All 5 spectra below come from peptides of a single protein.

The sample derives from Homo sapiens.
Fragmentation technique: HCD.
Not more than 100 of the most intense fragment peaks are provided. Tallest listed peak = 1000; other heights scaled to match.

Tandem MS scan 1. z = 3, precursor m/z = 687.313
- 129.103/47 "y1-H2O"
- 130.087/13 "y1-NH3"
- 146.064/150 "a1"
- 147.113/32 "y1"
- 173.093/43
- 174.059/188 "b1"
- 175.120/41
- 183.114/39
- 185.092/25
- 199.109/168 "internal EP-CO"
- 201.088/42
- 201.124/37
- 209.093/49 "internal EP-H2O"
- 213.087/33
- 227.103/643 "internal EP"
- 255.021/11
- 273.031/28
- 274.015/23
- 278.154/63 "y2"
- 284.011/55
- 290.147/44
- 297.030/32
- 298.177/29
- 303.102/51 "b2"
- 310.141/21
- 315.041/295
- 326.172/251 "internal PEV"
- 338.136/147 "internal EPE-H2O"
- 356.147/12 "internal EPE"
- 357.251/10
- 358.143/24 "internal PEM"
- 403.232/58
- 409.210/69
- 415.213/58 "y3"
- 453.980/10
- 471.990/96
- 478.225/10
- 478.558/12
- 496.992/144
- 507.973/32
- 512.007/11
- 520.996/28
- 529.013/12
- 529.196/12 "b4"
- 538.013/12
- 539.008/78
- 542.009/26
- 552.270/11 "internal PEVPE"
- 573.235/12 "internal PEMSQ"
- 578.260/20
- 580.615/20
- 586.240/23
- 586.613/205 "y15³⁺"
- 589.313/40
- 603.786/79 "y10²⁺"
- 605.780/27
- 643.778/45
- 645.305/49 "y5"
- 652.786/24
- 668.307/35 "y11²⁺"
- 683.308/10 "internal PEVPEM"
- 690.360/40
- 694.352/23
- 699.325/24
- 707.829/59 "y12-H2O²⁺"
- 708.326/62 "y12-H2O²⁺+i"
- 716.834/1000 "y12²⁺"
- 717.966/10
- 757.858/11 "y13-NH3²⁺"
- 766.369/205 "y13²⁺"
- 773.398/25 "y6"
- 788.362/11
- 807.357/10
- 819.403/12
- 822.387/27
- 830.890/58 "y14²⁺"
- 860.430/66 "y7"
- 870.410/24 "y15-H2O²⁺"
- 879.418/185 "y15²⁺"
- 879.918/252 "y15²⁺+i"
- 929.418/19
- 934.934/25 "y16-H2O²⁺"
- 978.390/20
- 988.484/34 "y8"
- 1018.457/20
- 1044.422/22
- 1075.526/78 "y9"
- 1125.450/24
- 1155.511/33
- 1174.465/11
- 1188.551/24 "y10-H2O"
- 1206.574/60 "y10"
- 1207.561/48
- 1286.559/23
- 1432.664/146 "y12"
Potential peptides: {"(+42.01)-MEPEVPEMSQSKTEHMK": "firm, 99%"}

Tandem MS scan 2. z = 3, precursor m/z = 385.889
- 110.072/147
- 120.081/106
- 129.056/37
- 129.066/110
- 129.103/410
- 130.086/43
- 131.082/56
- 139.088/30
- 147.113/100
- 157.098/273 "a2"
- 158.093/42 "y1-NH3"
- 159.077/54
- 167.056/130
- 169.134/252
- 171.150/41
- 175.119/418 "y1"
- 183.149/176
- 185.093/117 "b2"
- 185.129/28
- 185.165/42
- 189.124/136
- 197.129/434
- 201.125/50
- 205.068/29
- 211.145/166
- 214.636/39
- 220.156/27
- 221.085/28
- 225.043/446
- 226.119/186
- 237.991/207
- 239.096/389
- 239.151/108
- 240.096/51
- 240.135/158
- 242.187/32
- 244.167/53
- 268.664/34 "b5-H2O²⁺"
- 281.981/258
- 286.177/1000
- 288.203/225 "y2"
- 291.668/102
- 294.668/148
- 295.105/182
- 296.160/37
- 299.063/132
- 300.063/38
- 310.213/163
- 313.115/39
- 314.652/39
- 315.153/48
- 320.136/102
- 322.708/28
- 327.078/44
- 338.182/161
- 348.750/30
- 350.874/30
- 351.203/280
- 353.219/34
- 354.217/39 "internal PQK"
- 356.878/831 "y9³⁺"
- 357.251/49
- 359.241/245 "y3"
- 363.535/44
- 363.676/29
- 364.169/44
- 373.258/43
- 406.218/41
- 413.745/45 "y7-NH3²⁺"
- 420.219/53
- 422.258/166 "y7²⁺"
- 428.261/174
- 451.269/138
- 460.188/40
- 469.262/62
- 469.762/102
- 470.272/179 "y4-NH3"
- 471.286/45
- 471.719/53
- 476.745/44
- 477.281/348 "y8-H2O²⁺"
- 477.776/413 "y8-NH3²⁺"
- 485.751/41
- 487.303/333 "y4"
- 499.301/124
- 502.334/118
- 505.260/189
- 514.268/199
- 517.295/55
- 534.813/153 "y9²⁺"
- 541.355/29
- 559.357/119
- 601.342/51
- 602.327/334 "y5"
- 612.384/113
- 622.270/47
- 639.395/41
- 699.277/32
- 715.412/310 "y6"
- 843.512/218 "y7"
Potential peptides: {"SPQKIDQALR": "firm, 99%"}

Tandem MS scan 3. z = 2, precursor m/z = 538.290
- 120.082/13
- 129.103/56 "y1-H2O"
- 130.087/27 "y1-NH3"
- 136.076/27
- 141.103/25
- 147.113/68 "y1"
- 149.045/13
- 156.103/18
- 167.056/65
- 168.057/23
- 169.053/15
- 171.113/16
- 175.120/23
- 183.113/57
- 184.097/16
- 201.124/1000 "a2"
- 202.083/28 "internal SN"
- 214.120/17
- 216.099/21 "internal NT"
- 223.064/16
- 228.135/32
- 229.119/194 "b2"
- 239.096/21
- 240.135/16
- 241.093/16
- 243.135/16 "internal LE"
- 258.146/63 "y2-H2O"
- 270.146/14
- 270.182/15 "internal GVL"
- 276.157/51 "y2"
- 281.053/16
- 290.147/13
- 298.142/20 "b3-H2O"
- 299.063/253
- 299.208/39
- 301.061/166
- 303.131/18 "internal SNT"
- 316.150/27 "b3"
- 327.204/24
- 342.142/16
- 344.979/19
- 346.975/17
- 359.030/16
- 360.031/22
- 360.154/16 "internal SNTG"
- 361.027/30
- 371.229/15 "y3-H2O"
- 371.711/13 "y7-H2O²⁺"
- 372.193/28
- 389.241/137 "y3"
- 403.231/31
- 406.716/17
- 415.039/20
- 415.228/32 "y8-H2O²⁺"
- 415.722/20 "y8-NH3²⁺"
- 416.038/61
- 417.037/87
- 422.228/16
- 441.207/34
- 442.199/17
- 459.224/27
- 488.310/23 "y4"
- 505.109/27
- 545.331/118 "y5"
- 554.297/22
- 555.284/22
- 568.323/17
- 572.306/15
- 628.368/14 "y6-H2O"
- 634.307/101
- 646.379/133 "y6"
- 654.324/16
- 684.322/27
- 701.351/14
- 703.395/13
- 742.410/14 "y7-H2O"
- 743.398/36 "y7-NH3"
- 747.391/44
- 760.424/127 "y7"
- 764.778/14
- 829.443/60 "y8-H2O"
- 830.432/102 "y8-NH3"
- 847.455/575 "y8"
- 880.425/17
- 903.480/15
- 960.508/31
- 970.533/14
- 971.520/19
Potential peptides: {"DLSNTGVLEK": "firm, 99%"}

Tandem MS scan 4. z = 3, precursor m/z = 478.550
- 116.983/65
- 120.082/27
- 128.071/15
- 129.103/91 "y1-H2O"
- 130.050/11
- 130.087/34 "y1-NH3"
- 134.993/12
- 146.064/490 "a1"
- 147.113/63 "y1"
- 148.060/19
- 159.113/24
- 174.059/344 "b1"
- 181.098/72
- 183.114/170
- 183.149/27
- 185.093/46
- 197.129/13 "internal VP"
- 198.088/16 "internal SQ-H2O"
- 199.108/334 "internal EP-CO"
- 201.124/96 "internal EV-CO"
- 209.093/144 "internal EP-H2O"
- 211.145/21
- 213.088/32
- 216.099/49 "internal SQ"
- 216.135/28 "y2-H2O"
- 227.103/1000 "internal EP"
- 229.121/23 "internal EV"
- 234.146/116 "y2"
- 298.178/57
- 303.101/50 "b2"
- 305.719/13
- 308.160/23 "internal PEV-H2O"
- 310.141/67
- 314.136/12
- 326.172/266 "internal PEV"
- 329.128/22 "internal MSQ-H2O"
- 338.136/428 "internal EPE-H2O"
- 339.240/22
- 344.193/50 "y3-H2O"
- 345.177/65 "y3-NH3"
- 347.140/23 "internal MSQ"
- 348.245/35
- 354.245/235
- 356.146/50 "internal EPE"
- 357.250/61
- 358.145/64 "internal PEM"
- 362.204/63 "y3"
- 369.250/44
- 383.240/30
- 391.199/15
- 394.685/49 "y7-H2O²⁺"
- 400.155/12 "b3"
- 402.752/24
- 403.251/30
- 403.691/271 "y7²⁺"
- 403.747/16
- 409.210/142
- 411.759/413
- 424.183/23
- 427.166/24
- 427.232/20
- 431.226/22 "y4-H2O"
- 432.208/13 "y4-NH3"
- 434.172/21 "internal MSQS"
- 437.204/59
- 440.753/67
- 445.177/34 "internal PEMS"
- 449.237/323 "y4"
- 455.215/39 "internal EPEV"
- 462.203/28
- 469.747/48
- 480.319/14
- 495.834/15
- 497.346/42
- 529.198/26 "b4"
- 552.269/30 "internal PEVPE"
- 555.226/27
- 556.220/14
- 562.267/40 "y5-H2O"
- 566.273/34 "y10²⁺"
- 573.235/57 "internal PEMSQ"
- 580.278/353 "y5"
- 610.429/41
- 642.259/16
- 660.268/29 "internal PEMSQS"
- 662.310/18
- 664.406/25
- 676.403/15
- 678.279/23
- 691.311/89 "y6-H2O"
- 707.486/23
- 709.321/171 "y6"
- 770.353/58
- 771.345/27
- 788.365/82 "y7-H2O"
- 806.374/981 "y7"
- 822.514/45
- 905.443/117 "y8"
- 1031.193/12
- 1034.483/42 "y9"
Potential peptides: {"(+42.01)-MEPEVPEMSQSK": "firm, 99%"}

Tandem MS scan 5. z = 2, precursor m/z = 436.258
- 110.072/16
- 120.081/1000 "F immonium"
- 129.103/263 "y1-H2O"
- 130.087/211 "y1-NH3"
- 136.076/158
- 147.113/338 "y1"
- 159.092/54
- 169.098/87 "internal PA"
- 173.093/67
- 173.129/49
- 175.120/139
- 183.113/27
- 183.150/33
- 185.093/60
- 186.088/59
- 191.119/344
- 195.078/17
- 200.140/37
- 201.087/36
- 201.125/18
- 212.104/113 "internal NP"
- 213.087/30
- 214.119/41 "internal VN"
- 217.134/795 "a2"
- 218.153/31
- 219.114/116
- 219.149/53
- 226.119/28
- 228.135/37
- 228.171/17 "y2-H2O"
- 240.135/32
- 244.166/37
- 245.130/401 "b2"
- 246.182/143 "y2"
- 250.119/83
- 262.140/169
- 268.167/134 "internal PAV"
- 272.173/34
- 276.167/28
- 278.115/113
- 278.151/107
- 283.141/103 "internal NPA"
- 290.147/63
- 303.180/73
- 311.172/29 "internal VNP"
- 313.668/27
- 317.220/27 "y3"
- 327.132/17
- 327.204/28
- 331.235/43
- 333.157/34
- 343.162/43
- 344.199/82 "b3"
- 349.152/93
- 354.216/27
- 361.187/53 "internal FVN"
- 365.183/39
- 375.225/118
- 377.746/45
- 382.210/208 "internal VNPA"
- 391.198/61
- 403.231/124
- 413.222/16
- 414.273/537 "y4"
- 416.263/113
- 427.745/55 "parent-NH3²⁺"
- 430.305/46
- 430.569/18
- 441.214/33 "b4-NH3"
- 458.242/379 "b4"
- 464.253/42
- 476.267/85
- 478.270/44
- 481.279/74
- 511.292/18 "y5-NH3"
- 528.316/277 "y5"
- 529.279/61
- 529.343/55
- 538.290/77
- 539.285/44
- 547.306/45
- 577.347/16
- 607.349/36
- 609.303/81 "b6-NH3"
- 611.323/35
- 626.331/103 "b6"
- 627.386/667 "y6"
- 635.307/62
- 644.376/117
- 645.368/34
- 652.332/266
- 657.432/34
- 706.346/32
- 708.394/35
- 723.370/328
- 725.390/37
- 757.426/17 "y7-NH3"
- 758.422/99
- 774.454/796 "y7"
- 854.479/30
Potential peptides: {"PFVNPAVK": "firm, 99%"}

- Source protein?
  Uncharacterized protein C1orf87 (C1orf87, Q8N0U7).

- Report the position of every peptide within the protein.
  MEPEVPEMSQSK (409-420), MEPEVPEMSQSKTEHMK (409-425), PFVNPAVK (458-465), DLSNTGVLEK (489-498), SPQKIDQALR (517-526).

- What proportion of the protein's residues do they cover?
  Covered residues: 45/546 (8%).